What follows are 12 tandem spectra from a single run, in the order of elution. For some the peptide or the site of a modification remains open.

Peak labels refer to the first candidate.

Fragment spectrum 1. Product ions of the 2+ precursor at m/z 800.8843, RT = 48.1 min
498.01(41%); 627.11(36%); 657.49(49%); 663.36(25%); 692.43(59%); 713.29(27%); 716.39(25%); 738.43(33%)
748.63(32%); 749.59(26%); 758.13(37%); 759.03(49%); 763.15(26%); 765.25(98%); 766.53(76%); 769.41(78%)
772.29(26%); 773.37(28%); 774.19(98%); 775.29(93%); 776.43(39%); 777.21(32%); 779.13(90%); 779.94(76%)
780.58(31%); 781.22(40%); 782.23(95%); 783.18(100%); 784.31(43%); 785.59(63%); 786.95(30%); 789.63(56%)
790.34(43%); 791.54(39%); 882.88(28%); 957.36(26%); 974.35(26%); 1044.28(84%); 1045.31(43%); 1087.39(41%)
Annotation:
| m/z | ion |
|---|---|
| 692.43 | y6 |
| 657.49 | y12^2 |
| 1087.39 | y10 |
| 772.29 | b7 |
Putative IDs:
  [+57.0215]-DDILNGSHPVSFDK | 0.30
  something else | 0.70

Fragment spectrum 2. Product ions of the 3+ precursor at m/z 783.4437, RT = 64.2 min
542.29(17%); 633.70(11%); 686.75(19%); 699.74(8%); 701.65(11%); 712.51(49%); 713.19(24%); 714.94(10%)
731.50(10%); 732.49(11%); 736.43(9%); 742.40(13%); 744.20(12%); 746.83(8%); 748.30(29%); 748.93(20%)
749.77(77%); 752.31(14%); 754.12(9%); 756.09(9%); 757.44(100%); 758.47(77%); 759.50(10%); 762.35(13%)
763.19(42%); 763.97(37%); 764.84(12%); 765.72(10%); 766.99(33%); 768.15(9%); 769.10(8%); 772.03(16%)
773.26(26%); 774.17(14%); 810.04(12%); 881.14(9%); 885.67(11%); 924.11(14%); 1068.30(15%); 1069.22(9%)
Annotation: no ion series assigned
Putative IDs: none found

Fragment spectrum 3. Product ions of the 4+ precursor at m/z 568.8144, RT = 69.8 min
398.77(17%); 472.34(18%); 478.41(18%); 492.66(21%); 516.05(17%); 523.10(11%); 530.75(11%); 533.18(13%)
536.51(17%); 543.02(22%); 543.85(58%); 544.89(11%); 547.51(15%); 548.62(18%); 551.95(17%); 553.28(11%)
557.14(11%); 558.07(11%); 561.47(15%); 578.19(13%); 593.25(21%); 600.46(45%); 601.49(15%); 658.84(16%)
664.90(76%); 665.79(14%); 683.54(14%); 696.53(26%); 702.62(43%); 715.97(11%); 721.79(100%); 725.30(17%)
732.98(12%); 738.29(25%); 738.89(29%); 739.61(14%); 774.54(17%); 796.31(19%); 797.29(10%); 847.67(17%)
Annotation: no ion series assigned
Putative IDs: unassigned

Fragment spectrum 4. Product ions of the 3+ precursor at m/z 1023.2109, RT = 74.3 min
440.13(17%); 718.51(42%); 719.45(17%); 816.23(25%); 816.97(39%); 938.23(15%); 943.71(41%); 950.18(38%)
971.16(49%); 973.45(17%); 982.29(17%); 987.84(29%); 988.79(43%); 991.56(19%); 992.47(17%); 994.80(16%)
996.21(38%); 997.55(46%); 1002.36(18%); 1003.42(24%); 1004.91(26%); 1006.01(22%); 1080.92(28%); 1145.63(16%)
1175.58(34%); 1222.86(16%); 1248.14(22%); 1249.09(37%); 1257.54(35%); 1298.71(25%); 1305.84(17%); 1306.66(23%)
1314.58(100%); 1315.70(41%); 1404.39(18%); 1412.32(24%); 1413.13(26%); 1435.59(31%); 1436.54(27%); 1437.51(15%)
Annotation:
| m/z | ion |
|---|---|
| 1314.58 | b25^2 |
| 718.51 | y13^2 |
| 1257.54 | b24^2 |
| 1435.59 | y13 |
| 1080.92 | y20^2 |
| 1436.54 | y13 isotope |
| 816.23 | b16^2 |
| 1003.42 | b10-NH3 |
| 1412.32 | b27^2 |
| 440.13 | y4 |
Putative IDs:
  HGLANLTAELLQQGANPNLQTEEALPVPK at M+1 | 0.20
  HGLANLTAELLQQGAN[+0.9840]PNLQTEEALPVPK | 0.10
  HGLANLTAELLQ[+0.9840]QGANPNLQTEEALPVPK | 0.05
  HGLANLTAELLQQ[+0.9840]GANPNLQTEEALPVPK | 0.05
  something else | 0.60

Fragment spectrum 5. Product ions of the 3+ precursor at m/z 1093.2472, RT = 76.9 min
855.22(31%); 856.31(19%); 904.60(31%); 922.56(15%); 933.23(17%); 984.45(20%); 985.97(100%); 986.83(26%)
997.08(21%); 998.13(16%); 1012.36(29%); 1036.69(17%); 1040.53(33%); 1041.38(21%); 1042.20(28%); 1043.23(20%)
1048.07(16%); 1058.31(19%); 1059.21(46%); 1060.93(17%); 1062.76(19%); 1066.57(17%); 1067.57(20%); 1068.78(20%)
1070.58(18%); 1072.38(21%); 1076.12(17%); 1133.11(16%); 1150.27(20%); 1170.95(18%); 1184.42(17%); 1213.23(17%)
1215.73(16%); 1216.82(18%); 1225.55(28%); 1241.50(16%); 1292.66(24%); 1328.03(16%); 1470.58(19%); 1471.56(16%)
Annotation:
| m/z | ion |
|---|---|
| 855.22 | b15^2 or y7 |
| 904.60 | b16^2 |
| 997.08 | b18^2 |
| 1067.57 | y9-H2O |
| 1470.58 | y13 |
| 933.23 | b17^2 |
| 1184.42 | y10 |
| 1048.07 | b19^2 |
| 1471.56 | y13 isotope |
Putative IDs:
  [+57.0215]-KNIILEEGKEILVGDVGQTVDDPYTTFVK | 0.25
  something else | 0.75

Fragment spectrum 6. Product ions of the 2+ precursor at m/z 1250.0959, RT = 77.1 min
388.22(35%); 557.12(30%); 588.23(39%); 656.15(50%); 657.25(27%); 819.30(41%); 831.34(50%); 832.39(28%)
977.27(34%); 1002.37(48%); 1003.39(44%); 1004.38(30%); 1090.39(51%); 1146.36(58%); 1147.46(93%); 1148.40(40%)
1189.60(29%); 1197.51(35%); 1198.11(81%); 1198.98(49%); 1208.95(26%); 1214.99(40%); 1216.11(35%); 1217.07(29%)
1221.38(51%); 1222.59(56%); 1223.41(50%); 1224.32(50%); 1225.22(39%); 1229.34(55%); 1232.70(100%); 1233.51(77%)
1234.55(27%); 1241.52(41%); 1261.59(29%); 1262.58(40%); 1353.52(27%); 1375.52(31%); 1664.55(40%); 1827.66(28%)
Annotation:
| m/z | ion |
|---|---|
| 1146.36 | y11 |
| 1221.38 | b9-NH3 |
| 831.34 | y7 |
| 656.15 | b5-NH3 |
| 1002.37 | y9 |
| 819.30 | b6-NH3 |
| 588.23 | y5 |
| 388.22 | y3 |
| 557.12 | b4-NH3 |
| 1261.59 | y12 |
| 832.39 | y7 isotope |
| 657.25 | b5-NH3 isotope |
| 1353.52 | b10 |
Putative IDs:
  [+57.0215]-QQFLVYC[+57.0215]EIDGSGNGWTVLQK | 0.35
  something else | 0.65

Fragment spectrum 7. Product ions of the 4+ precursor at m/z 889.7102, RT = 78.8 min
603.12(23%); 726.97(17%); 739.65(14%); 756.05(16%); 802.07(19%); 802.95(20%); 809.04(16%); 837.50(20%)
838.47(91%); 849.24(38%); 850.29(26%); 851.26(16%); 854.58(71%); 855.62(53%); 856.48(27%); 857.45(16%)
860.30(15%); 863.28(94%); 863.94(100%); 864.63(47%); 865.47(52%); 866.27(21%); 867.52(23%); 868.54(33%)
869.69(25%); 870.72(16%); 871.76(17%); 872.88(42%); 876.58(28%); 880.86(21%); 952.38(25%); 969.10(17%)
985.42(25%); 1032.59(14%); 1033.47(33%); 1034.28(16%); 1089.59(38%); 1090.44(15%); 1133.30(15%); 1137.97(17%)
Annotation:
| m/z | ion |
|---|---|
| 865.47 | b23^3 |
| 1089.59 | b18^2 |
| 849.24 | y7 or y23^3 |
| 1033.47 | b17^2 |
| 952.38 | b25^3 |
| 985.42 | b26^3 |
| 969.10 | b16^2 |
| 726.97 | b18^3 |
| 1133.30 | b19^2 |
| 1032.59 | y19^2 |
Putative IDs:
  [+57.0215]-SFQHLLQTLNRPDSELQLSTGNGLFVNNDLK | 0.10
  SFQH[+57.0215]LLQTLNRPDSELQLSTGNGLFVNNDLK | 0.05
  SFQHLLQTLNRPD[+57.0215]SELQLSTGNGLFVNNDLK | 0.05
  SFQHLLQTLNRPDSE[+57.0215]LQLSTGNGLFVNNDLK | 0.05
  something else | 0.75

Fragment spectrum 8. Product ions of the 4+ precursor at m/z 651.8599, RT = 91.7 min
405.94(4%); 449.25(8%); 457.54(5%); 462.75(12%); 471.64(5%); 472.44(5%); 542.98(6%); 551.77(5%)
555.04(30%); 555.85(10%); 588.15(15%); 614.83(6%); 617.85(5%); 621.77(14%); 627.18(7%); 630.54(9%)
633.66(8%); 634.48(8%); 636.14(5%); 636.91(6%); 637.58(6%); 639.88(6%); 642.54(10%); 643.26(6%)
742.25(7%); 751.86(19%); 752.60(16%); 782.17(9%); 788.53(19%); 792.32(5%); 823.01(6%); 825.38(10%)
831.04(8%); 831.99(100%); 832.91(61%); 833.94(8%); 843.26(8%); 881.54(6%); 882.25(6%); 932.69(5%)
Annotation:
| m/z | ion |
|---|---|
| 831.99 | y14^2 |
| 555.04 | y14^3 |
| 751.86 | y13^2 |
| 621.77 | y16^3 |
| 825.38 | b7-H2O or y21-H2O^3 |
| 630.54 | y5-H2O |
| 843.26 | b7 |
| 742.25 | b6 |
| 636.91 | y11^2 |
| 881.54 | y15^2 |
| 551.77 | b9^2 |
Putative IDs:
  IEKELETVC[+57.0215]N[+0.9840]DVLALLDKFLIK | 0.70
  something else | 0.30

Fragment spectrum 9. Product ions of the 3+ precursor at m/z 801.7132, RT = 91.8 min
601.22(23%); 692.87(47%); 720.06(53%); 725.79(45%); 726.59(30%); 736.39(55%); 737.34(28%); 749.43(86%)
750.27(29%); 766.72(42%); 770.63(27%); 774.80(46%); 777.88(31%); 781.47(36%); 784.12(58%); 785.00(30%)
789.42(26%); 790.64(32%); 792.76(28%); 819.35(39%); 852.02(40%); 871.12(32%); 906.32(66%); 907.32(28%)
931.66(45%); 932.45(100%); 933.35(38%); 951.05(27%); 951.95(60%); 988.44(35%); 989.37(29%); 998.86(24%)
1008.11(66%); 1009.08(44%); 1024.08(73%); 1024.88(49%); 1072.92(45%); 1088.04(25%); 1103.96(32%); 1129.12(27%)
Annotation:
| m/z | ion |
|---|---|
| 749.43 | b13^2 |
| 1024.08 | y18^2 |
| 906.32 | y8 |
| 1008.11 | b18^2 |
| 692.87 | b12^2 |
| 931.66 | y16^2 |
| 766.72 | y13^2 |
| 852.02 | y15^2 |
| 819.35 | y7 |
| 988.44 | y17^2 |
| 907.32 | y8 isotope |
| 792.76 | b14^2 |
| 1129.12 | b20^2 |
| 1088.04 | y19^2 |
| 998.86 | b18-H2O^2 |
| 601.22 | y5 |
Putative IDs:
  DLQAIC[+57.0215]GLSC[+57.0215]DELSSMVLELK plus a sodium ion in place of a proton (+21.982 Da), site not determined | 0.40
  something else | 0.60

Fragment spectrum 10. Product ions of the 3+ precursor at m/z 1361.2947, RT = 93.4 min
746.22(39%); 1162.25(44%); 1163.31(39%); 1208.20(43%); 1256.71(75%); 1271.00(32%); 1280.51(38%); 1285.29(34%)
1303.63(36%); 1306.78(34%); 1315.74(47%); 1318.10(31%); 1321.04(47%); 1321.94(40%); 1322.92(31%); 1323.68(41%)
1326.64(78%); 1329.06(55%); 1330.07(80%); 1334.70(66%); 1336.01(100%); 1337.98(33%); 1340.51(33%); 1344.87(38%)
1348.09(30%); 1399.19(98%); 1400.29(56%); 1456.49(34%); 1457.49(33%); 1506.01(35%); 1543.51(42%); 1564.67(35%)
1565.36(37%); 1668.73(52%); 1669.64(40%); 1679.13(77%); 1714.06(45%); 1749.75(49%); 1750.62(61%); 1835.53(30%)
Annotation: no ion series assigned
Putative IDs: no peptide assigned

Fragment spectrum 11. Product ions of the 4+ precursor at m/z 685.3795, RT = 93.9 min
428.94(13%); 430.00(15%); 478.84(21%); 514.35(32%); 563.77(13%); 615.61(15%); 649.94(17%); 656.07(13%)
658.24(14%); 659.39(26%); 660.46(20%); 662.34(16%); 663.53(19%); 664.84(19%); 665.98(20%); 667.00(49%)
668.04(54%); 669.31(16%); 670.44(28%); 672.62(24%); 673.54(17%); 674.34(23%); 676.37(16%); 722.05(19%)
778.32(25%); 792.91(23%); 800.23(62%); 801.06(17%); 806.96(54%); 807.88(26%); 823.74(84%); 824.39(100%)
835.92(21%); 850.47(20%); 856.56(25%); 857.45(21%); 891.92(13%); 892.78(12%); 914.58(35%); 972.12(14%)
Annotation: no ion series assigned
Putative IDs: unassigned

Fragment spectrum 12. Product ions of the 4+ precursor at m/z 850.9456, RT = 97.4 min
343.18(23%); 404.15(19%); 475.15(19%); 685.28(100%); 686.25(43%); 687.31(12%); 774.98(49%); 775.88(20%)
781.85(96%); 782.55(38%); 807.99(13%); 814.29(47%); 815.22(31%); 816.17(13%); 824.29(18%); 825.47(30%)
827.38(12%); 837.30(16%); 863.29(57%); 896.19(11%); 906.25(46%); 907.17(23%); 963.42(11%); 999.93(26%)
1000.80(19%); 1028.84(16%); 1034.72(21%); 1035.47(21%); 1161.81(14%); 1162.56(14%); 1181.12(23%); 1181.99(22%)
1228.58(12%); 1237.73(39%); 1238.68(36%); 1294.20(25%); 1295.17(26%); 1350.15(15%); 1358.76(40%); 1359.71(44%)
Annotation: no ion series assigned
Putative IDs: unassigned

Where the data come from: Digestion protease: trypsin. These are CID spectra. Fragment masses are of low resolution, good to about 0.5 m/z.